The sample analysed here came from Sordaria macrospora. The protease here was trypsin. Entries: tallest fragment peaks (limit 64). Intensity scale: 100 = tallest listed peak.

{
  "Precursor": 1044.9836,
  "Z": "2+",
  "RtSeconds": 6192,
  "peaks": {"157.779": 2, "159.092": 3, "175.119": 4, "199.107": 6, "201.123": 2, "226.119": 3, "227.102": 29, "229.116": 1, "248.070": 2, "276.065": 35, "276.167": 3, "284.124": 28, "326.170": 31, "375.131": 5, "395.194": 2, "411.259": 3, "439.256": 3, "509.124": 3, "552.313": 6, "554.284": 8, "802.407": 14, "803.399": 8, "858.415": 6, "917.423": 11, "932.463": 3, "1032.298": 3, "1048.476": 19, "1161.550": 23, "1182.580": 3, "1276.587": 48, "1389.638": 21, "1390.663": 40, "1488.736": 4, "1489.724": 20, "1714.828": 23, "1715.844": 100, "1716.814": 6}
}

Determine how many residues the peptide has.
It has 17 residues.

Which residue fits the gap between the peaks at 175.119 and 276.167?
The spacing of 101.048 matches threonine (T), whose residue mass is 101.048.

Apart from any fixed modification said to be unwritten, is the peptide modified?
Yes, this peptide has carbamidomethylation on C2.

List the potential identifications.
DC[Carbamidomethyl]VPEVIDLMDSYYLTR
Reliability: 0.99

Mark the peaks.
y1 at 175.119; a2 at 248.070; b2 at 276.065; y2 at 276.167; internal-VPE at 326.170; b3 at 375.131; internal-PEVI at 439.256; y4 at 552.313; internal-PEVID at 554.284; y6 at 802.407; y8 at 1048.476; y9 at 1161.550; y10 at 1276.587; y12 at 1488.736; y14 at 1714.828

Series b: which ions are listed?
b2 and b3.